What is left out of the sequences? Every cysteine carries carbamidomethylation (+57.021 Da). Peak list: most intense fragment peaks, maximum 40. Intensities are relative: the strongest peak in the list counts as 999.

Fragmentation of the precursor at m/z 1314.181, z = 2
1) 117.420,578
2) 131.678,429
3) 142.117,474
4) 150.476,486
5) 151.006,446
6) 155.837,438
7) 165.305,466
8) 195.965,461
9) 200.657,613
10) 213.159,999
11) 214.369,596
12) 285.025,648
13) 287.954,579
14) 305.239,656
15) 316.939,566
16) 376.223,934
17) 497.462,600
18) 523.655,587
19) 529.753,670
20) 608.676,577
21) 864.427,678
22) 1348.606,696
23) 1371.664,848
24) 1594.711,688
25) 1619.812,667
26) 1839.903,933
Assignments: 1371.664 (y11); 1839.903 (y15); 213.159 (b2); 376.223 (b3)
Proposed peptide: IVYLNGKPNKEPENVQYTYMVK
Estimated confidence: 60%
Also possible: other (40%)

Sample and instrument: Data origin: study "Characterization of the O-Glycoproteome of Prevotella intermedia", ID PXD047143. Derived from Prevotella intermedia ATCC 25611 = DSM 20706. Sample conditions: strain: ATCC 25611. The proteins had been digested by trypsin. The instrument was Orbitrap Fusion Lumos.